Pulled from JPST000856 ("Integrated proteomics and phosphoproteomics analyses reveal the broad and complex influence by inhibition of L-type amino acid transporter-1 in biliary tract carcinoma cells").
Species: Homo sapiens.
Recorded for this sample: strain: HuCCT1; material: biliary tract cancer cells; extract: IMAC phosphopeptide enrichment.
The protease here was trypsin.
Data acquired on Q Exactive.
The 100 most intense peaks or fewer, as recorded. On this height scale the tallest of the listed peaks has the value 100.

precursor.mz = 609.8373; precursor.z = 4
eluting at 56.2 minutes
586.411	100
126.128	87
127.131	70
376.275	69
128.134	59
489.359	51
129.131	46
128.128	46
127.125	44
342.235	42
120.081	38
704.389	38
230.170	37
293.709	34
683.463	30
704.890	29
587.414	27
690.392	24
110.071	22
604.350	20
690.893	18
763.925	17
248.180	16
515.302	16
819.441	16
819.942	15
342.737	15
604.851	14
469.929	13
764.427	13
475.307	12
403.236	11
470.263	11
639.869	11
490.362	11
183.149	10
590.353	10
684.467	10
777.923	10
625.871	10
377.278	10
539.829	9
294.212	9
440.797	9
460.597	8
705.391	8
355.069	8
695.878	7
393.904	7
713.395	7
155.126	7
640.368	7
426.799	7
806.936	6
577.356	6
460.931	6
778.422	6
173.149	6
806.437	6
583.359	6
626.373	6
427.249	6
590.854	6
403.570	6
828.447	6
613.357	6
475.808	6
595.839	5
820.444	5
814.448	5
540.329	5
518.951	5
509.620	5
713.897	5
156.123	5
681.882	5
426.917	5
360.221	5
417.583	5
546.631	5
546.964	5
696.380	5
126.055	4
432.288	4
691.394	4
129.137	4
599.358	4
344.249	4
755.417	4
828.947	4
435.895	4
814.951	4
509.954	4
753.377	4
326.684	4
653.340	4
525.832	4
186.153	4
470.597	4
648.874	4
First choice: (+229.16)-RK(+229.16)HS(+79.97)EEAEFTPPLK(+229.16), probability 99%
Intensity explained: 71%
Bonds covered: 7 of 13
Measured neutral mass: 2435.320 Da
Residues whose order the peaks leave open: R1-H3, S4-E6, A7-E8, F9-T10
Assigned peaks:
376.28 → y1
489.36 → y2
586.41 → y3
293.71 → y3++
683.46 → y4
342.24 → y4++
440.80 → b3++
653.34 → b6++
435.90 → b6+++
753.38 → b8++
432.29 → b3-NH3++
475.31 → b4-H3PO4++
539.83 → b5-H3PO4++
604.35 → b6-H3PO4++
639.87 → b7-H3PO4++
704.39 → b8-H3PO4++
777.92 → b9-H3PO4++
828.45 → b10-H3PO4++
110.07 → imm. H
120.08 → imm. F
230.17 → tag ion
126.13 → tag reporter
127.13 → tag reporter
127.13 → tag reporter
128.13 → tag reporter
128.13 → tag reporter
129.13 → tag reporter
129.14 → tag reporter
294.21 → y3++ 13C
342.74 → y4++ 13C
377.28 → y1 13C
475.81 → b4-H3PO4++ 13C
490.36 → y2 13C
540.33 → b5-H3PO4++ 13C
587.41 → y3 13C
604.85 → b6-H3PO4++ 13C
640.37 → b7-H3PO4++ 13C
684.47 → y4 13C
704.89 → b8-H3PO4++ 13C
705.39 → b8-H3PO4++ 13C2
778.42 → b9-H3PO4++ 13C
828.95 → b10-H3PO4++ 13C